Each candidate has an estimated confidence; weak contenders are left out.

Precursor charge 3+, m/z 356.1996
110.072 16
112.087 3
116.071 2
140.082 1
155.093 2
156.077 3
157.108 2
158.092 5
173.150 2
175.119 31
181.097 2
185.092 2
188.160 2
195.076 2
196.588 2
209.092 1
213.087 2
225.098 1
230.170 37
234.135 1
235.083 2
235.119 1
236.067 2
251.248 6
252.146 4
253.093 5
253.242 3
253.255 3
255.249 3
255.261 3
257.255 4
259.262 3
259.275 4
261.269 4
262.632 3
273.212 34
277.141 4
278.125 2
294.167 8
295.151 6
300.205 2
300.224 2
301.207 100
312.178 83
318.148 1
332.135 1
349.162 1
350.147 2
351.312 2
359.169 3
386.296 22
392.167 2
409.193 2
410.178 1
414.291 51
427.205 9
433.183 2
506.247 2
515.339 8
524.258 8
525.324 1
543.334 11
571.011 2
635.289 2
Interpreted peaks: y1 +R (175.12) | y2 +H (312.18) | y3 +D (427.21) | y4 +P (524.26) | y4^2+ (262.63) | b1 +[+229.1629]-A (301.21) | b2 +L (414.29) | b3 +E (543.33) | y1-H2O (157.11) | y1-NH3 (158.09) | y2-H2O (294.17) | y2-NH3 (295.15) | y3-H2O (409.19) | y3-NH3 (410.18) | y4-H2O (506.25) | y5-H2O (635.29) | y5-H2O^2+ (318.15) | b3-H2O (525.32) | a1 (273.21) | a2 (386.30) | a3 (515.34) | internal-PD-CO (185.09) | internal-PD (213.09) | internal-DH-CO (225.10) | internal-DH (253.09) | internal-PDH (350.15) | imm(H) (110.07) | imm(R-NH3) (112.09) | cleaved tag (230.17)
Proposed peptide: [+229.1629]-ALEPDHR
Confidence in the match: 99%
Mods: a TMT 6/10/11-plex tag on the N-terminus | Calculated mass: 1065.5770 Da | Error: -0.0 ppm | Share of listed intensity explained: 84% | Residues the ladder does not order: none

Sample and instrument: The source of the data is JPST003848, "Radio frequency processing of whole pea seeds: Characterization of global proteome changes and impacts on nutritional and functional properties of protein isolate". Biological source: Lathyrus oleraceus subsp. oleraceus. Recorded for this sample: material: seed protein isolate. Protein digestion was performed with trypsin. Measured on Q Exactive.